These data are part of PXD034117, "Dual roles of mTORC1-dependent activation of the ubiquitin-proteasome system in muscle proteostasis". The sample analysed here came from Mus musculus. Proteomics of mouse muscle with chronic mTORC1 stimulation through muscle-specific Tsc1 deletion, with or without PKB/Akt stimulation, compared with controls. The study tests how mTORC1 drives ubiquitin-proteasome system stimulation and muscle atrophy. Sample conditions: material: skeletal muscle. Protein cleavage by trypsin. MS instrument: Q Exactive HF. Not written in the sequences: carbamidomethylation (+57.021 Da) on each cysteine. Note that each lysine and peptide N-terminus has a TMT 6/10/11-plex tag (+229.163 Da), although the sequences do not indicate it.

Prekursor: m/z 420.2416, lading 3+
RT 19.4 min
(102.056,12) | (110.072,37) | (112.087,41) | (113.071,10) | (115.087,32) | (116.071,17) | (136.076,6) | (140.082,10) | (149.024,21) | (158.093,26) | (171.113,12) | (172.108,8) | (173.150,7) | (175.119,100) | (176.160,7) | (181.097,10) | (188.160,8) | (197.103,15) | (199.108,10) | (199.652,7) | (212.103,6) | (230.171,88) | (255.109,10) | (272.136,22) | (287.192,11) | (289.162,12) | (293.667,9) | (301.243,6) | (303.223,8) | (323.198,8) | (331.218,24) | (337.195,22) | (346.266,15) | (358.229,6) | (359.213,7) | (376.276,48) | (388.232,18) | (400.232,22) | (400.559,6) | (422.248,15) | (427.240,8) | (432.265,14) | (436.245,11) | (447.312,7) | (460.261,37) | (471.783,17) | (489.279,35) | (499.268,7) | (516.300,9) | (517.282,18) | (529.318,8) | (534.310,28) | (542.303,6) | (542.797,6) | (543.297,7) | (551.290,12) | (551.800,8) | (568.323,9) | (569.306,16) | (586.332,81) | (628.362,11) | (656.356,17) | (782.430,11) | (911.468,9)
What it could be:
1. TEGRPTVNR - 99%
Modified residues: only the fixed ones | Chemical formula: C49[13C]4H92N17[15N]O17 | Calculated monoisotopic mass: 1257.6992 Da | Error: +3.0 ppm | Explained intensity: 63% | Backbone bonds with an ion: 8 of 8 | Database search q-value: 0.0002 | Precursor neutral mass: 1257.703 Da
Fragment ions: 102.056: imm E | 112.087: imm R-NH3 | 158.093: y1-NH3 | 171.113: PT-CO internal | 175.119: y1 | 181.097: PT-H2O internal | 199.108: PT internal | 230.171: intact tag | 272.136: y2-NH3 | 289.162: y2 | 293.667: y5^2+ | 303.223: a1 | 331.218: b1 | 337.195: b4^2+ | 388.232: y3 | 400.232: y7^2+ | 427.240: b6-H2O^2+ | 432.265: a2 | 436.245: b6^2+ | 460.261: b2 | 489.279: y4 | 499.268: b3-H2O | 517.282: b3 | 542.797: b8^2+ | 543.297: b8^2+ M+1 | 568.323: y5-H2O | 569.306: y5-NH3 | 586.332: y5 | 656.356: b4-NH3 | 782.430: y7-NH3 | 911.468: y8-NH3